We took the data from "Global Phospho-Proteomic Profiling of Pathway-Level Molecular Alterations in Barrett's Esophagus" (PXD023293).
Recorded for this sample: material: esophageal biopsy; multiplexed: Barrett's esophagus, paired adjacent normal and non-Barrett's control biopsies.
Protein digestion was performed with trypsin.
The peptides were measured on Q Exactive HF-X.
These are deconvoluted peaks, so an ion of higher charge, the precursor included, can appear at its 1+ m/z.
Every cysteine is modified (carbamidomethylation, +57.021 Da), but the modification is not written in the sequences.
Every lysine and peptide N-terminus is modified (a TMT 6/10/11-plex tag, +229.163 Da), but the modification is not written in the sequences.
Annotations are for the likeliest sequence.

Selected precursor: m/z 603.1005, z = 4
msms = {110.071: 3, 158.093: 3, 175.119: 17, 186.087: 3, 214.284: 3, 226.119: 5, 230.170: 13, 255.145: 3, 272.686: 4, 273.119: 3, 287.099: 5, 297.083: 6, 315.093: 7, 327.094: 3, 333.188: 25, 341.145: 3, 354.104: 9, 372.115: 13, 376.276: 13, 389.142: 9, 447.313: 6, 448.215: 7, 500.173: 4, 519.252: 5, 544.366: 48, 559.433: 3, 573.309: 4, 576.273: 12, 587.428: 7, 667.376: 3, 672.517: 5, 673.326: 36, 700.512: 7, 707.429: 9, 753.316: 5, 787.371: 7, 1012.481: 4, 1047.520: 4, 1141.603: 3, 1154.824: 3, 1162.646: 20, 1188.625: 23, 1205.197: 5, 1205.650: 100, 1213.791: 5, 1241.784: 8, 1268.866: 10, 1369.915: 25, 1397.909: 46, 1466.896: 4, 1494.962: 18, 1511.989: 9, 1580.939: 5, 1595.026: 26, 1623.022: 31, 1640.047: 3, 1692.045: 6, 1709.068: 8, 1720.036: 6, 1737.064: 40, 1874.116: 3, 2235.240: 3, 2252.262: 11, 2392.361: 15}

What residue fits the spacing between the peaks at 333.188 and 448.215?
It works out to 115.027, which fits asparagine (N) with deamidation (residue mass 115.027).

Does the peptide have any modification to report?
Yes, record deamidation on N13.

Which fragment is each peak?
y1 175.119 | y3 333.188 | y4 448.215 | y5 519.252 | y6 576.273 | y7 673.326 | y8 787.371 | y10 1012.481 | b1 587.428 | b2 700.512 | b4 1154.824 | b5 1268.866 | b6 1397.909 | b7 1494.962 | b8 1623.022 | b9 1737.064 | y1-NH3 158.093 | b9-NH3 1720.036 | b11-NH3 1874.116 | a1 559.433 | a2 672.517 | a6 1369.915 | a8 1595.026 | a9 1709.068 | precursor++ 1205.197 | int(PGA) 226.119 | int(NEP) 341.145 | tag ion 230.170

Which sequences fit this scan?
KLPKNEPQNPGAN(deam)SAR
Probability correct: 99%